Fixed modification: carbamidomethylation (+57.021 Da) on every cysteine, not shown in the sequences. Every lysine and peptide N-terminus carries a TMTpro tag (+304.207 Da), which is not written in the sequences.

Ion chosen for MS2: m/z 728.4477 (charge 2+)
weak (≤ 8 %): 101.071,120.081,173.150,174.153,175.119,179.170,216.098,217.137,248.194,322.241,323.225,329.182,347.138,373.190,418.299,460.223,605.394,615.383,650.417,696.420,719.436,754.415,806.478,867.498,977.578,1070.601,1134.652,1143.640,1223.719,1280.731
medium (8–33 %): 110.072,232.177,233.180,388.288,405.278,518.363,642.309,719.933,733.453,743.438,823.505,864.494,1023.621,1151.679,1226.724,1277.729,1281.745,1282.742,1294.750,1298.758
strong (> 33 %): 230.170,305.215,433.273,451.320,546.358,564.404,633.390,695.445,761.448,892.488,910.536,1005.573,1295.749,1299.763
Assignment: QLSQMLK
Certainty: 99%
Modifications: only the fixed ones | Calculated monoisotopic mass: 1454.8776 Da | Precursor mass error: +2.2 ppm | Explained intensity: 62% | Bond coverage: 6 of 6 | From protein: Inositol 1,4,5-trisphosphate-gated calcium channel ITPR3 (ITPR3, Q14573) | Protein's organism: Homo sapiens | Stretches of unproven order: none
Interpreted peaks:
101.071 Imm-Q
216.098 internal SQ
305.215 cleaved tag
329.182 internal LSQ
347.138 internal SQM
373.190 internal QML
405.278 a1
433.273 b1
451.320 y1
460.223 internal LSQM
518.363 a2
546.358 b2
564.404 y2
605.394 a3
615.383 b3-18
633.390 b3
695.445 y3
719.436 prec-18^2
719.933 prec-17^2
733.453 a4
743.438 b4-18
761.448 b4
806.478 y4-17
823.505 y4
864.494 a5
892.488 b5
910.536 y5
977.578 a6
1005.573 b6
1023.621 y6

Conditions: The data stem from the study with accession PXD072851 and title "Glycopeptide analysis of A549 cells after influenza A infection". The proteins underwent trypsin digestion. Fragmentation used: HCD.